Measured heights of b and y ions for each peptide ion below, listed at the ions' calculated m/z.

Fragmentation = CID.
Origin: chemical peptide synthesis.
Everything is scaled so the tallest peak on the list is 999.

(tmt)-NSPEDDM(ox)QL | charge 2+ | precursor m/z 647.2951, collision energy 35
260.16[250] "y_2+"
344.21[291] "b_1+"
407.20[167] "y_3+"
431.25[957] "b_2+"
522.22[291] "y_4+"
637.25[500] "y_5+"
657.34[999] "b_4+"
772.37[541] "b_5+"
863.35[625] "y_7+"
887.39[708] "b_6+"
950.38[167] "y_8+"
1034.43[957] "b_7+"
1162.49[83] "b_8+"

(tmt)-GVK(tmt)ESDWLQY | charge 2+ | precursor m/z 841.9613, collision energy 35
310.14[20] "y_2+"
386.26[10] "b_2+"
423.22[10] "y_3+"
480.30[10] "b_5++"
537.81[519] "b_6++"
609.30[20] "y_4+"
630.85[270] "b_7++"
687.40[470] "b_8++"
743.52[30] "b_3+"
751.42[999] "b_9++"
811.36[20] "y_6+"
872.56[30] "b_4+"
1074.62[150] "b_6+"
1260.70[40] "b_7+"
1297.66[10] "y_8+"
1373.78[80] "b_8+"

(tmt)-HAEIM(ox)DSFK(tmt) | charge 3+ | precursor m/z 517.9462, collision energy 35
262.18[20] "y_2++"
284.16[60] "b_3++"
305.69[10] "y_3++"
340.70[270] "b_4++"
367.23[60] "b_1+"
376.28[729] "y_1+"
414.22[999] "b_5++"
436.72[190] "y_5++"
438.27[60] "b_2+"
471.73[799] "b_6++"
493.26[240] "y_6++"
523.34[460] "y_2+"
557.79[20] "y_7++"
567.31[300] "b_3+"
588.78[50] "b_8++"
593.30[30] "y_8++"
610.38[300] "y_3+"
680.39[360] "b_4+"
725.40[509] "y_4+"
827.43[90] "b_5+"
872.44[40] "y_5+"
942.46[10] "b_6+"

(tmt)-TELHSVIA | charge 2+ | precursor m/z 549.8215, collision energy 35
203.14[10] "y_2+"
355.71[50] "b_4++"
389.24[10] "y_4+"
399.22[120] "b_5++"
448.76[769] "b_6++"
460.26[50] "b_2+"
505.30[999] "b_7++"
573.34[50] "b_3+"
639.38[20] "y_6+"
710.40[60] "b_4+"
797.44[30] "b_5+"
896.50[30] "b_6+"

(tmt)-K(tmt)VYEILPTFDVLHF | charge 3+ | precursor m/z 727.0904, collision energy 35
303.15[130] "y_2+"
343.75[10] "b_2++"
416.23[30] "y_3+"
425.28[30] "b_3++"
488.25[20] "y_8++"
489.80[130] "b_4++"
515.30[50] "y_4+"
546.35[270] "b_5++"
587.43[30] "b_1+"
602.89[559] "b_6++"
651.42[20] "b_7++"
665.86[30] "y_11++"
686.50[40] "b_2+"
701.94[80] "b_8++"
775.47[40] "b_9++"
777.39[10] "y_6+"
832.99[999] "b_10++"
882.52[849] "b_11++"
939.06[649] "b_12++"
975.49[140] "y_8+"
978.60[30] "b_4+"
1088.58[30] "y_9+"
1091.69[40] "b_5+"
1201.66[10] "y_10+"
1204.77[170] "b_6+"

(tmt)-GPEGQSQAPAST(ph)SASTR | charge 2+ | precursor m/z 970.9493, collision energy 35
513.29[40] "b_3+"
521.27[80] "y_5+"
698.37[20] "b_5+"
785.40[10] "b_6+"
860.35[20] "y_8+"
913.46[999] "b_7+"
957.40[40] "y_9+"
984.49[90] "b_8+"
1028.44[20] "y_10+"
1152.58[20] "b_10+"
1239.62[10] "b_11+"
1428.61[20] "y_14+"

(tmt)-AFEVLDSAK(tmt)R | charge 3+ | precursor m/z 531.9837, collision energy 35
175.12[40] "y_1+"
301.21[20] "b_1+"
345.73[999] "y_4++"
403.24[30] "y_5++"
448.28[20] "b_2+"
459.78[30] "y_6++"
509.32[90] "y_7++"
573.84[20] "y_8++"
577.32[90] "b_3+"
647.37[60] "y_9++"
676.39[90] "b_4+"
690.45[20] "y_4+"
710.42[190] "b_9++"
789.47[30] "b_5+"
904.50[260] "b_6+"

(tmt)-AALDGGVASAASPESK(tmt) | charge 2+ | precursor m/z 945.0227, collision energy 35
301.21[70] "b_1+"
372.24[150] "b_2+"
376.28[60] "y_1+"
463.31[240] "y_2+"
485.33[140] "b_3+"
503.27[20] "y_8++"
592.35[20] "y_3+"
600.36[999] "b_4+"
657.38[80] "b_5+"
689.40[669] "y_4+"
714.40[250] "b_6+"
776.44[350] "y_5+"
794.92[10] "y_15++"
813.47[370] "b_7+"
847.47[280] "y_6+"
884.50[300] "b_8+"
918.51[200] "y_7+"
971.54[140] "b_9+"
1005.54[300] "y_8+"
1042.57[140] "b_10+"
1076.58[400] "y_9+"
1113.61[270] "b_11+"
1175.65[70] "y_10+"
1200.64[270] "b_12+"
1232.67[70] "y_11+"
1289.69[789] "y_12+"
1404.72[120] "y_13+"
1426.74[90] "b_14+"
1513.77[20] "b_15+"
1517.80[50] "y_14+"
1588.84[50] "y_15+"

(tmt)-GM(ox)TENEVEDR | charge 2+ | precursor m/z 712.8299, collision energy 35
287.19[100] "b_1+"
290.15[366] "y_2+"
419.19[67] "y_3+"
434.23[67] "b_2+"
496.22[33] "y_8++"
518.26[599] "y_4+"
535.27[67] "b_3+"
569.74[33] "y_9++"
647.30[100] "y_5+"
664.32[333] "b_4+"
761.34[466] "y_6+"
778.36[67] "b_5+"
890.39[133] "y_7+"
907.40[533] "b_6+"
991.43[166] "y_8+"
1006.47[133] "b_7+"
1135.51[633] "b_8+"
1138.47[67] "y_9+"
1250.54[999] "b_9+"

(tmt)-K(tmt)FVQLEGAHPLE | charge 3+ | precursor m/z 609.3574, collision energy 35
261.14[40] "y_2+"
358.20[200] "y_3+"
367.75[20] "b_2++"
417.29[40] "b_3++"
481.32[210] "b_4++"
495.26[10] "y_4+"
537.86[50] "b_5++"
566.29[50] "y_5+"
587.43[10] "b_1+"
602.38[70] "b_6++"
623.31[20] "y_6+"
630.89[180] "b_7++"
666.41[480] "b_8++"
734.94[999] "b_9++"
1203.75[10] "b_6+"
1331.81[60] "b_8+"

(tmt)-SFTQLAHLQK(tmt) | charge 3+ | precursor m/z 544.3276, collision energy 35
252.67[10] "y_2++"
309.21[10] "y_3++"
317.20[20] "b_1+"
376.28[350] "y_1+"
377.74[370] "y_4++"
413.26[80] "y_5++"
464.27[60] "b_2+"
469.80[40] "y_6++"
504.33[999] "y_2+"
507.78[979] "b_7++"
533.83[60] "y_7++"
564.32[310] "b_8++"
565.32[70] "b_3+"
584.36[20] "y_8++"
617.42[799] "y_3+"
628.35[200] "b_9++"
657.89[40] "y_9++"
693.38[300] "b_4+"
754.48[210] "y_4+"
806.46[190] "b_5+"
825.51[60] "y_5+"
877.50[809] "b_6+"
1014.56[10] "b_7+"

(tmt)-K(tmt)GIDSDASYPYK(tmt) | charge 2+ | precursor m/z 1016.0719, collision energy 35
376.28[190] "y_1+"
479.27[10] "y_6++"
537.81[30] "b_6++"
539.34[30] "y_2+"
573.33[10] "b_7++"
587.43[150] "b_1+"
616.85[30] "b_8++"
636.39[809] "y_3+"
637.81[150] "y_9++"
644.45[40] "b_2+"
698.38[40] "b_9++"
746.91[20] "b_10++"
757.53[90] "b_3+"
799.46[170] "y_4+"
828.44[40] "b_11++"
872.56[999] "b_4+"
886.49[100] "y_5+"
957.52[819] "y_6+"
959.59[70] "b_5+"
1072.55[40] "y_7+"
1074.62[809] "b_6+"
1145.66[90] "b_7+"
1159.58[689] "y_8+"
1232.69[130] "b_8+"
1274.61[90] "y_9+"
1387.69[10] "y_10+"
1395.75[340] "b_9+"
1444.72[140] "y_11+"
1655.87[80] "b_11+"

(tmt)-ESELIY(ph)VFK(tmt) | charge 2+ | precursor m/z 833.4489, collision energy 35
359.21[320] "b_1+"
376.28[490] "y_1+"
446.24[210] "b_2+"
489.77[10] "y_5++"
523.34[579] "y_2+"
546.31[20] "y_6++"
575.29[919] "b_3+"
622.41[340] "y_3+"
688.37[779] "b_4+"
801.46[999] "b_5+"
865.44[629] "y_4+"
978.53[589] "y_5+"
1044.49[360] "b_6+"
1091.61[799] "y_6+"
1143.55[380] "b_7+"
1220.65[50] "y_7+"
1290.62[360] "b_8+"
1307.68[420] "y_8+"

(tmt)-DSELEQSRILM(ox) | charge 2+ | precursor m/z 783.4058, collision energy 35
279.14[20] "y_2+"
345.20[180] "b_1+"
432.23[30] "b_2+"
548.32[20] "y_4+"
561.27[180] "b_3+"
587.80[290] "b_8++"
635.35[60] "y_5+"
644.34[270] "b_9++"
674.36[120] "b_4+"
700.88[999] "b_10++"
763.41[110] "y_6+"
803.40[200] "b_5+"
892.46[30] "y_7+"
931.46[80] "b_6+"
1005.54[80] "y_8+"
1018.49[30] "b_7+"
1134.58[30] "y_9+"
1174.59[10] "b_8+"
1221.61[100] "y_10+"
1287.67[10] "b_9+"
1400.76[10] "b_10+"